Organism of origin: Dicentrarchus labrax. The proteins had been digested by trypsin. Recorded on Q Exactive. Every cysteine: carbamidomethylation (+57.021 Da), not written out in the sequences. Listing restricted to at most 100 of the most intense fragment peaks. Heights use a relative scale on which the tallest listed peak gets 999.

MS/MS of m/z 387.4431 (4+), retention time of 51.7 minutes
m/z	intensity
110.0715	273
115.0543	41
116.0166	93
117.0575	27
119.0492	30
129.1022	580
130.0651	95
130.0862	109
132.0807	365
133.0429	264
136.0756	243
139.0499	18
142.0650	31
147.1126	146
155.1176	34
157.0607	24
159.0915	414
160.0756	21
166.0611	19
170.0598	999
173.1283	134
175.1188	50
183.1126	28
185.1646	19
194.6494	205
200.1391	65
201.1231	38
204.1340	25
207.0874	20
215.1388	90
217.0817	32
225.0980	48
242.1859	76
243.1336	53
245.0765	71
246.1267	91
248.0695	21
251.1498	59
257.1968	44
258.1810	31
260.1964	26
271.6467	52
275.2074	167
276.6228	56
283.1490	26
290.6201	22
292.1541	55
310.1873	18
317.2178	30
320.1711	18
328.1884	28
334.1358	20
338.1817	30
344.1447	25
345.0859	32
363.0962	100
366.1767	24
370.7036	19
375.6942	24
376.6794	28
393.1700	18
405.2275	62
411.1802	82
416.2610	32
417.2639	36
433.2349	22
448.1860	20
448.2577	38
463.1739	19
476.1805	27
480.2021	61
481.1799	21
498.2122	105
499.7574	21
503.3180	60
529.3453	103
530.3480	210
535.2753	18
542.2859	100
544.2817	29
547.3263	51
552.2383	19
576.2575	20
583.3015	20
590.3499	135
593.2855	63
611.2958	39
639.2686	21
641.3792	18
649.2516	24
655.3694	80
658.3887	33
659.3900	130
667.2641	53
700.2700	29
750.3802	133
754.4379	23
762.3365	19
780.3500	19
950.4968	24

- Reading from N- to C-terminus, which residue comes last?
  It is lysine (K).

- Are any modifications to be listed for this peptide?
  No, there is none to report.

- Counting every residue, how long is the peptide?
  Residues: 12.

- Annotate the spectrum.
  imm. H 110.0715; y1-H2O+ 129.1022; y1-NH3+ 130.0862; imm. C(cam) 133.0429; y1+ 147.1126; imm. W 159.0915; y3++ 194.6494; y2-H2O+ 257.1968; y2-NH3+ 258.1810; y2+ 275.2074; internal-LHS-H2O 320.1711; internal-LHS 338.1817; internal-CSD-H2O 345.0859; internal-CSD 363.0962; y6++ 375.6942; internal-CLH 411.1802; internal-SICS 448.1860; internal-ICSD 476.1805; internal-CLHS 498.2122; y4+ 503.3180; y9-H2O++ 535.2753; y9++ 544.2817; y5+ 590.3499; y6+ 750.3802; y8+ 950.4968

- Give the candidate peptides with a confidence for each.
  {"WCLHSICSDLKK": "99%"}

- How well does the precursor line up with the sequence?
  A theoretical m/z of 387.4431 puts the error at +0.1 ppm.